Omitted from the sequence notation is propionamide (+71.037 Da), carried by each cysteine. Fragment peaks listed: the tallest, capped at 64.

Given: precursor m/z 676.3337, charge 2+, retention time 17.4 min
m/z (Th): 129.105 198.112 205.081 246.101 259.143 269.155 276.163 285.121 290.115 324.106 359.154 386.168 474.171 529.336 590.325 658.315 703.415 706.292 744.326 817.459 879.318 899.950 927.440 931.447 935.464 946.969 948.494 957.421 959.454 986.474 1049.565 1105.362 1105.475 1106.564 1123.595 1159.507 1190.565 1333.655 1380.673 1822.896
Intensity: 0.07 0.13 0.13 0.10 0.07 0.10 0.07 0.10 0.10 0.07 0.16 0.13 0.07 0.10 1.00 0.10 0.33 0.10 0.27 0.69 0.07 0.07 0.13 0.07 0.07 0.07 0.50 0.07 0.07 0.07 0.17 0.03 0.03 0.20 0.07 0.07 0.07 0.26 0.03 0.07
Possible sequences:
  TGSGTMNLGGSLTR (confidence 90%)
PTMs: none
Chemical formula: C53H94N18O21S
Monoisotopic mass: 1350.6562 Da
Precursor error: -2.5 ppm
Explained intensity: 57%
Bonds covered: 6 of 13
Protein match: F-actin-capping protein subunit beta (capzb, A0A8C4EBA7)
Location: 239-252
Organism: Dicentrarchus labrax
Precursor neutral mass: 1350.653 Da
Residues whose order the peaks leave open: T1-S3, G4-T5, G9-L12, T13-R14
Annotation:
259.143  y2-NH3
276.163  y2
285.121  b4-H2O
290.115  int(GTM)
386.168  b5-H2O
590.325  y6
703.415  y7
744.326  b8-H2O
817.459  y8
948.494  y9
1106.564  y11

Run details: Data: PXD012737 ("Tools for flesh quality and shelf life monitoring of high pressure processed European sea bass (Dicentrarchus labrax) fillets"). The sample was obtained from Dicentrarchus labrax. The study tests how high pressure processing (600 MPa, 25 °C, 5 min) affects the quality and shelf life of European sea bass fillets stored at 2 °C, compared with unprocessed control fillets. Label-free SWATH-MS proteomics was run on pooled myofibrillar and sarcoplasmic protein extracts from control and processed fillets after short-term and long-term storage. Myofibrillar (Tris/DTT/SDS) or sarcoplasmic (Tris) muscle extracts, acrylamide alkylation, short-GeLC in-gel trypsin digestion, C18 cleanup; nanoLC ChromXP C18 45 min gradient, TripleTOF 5600, IDA library of pooled mixture then SWATH per pool. Digestion: trypsin. The instrument used was TripleTOF 5600.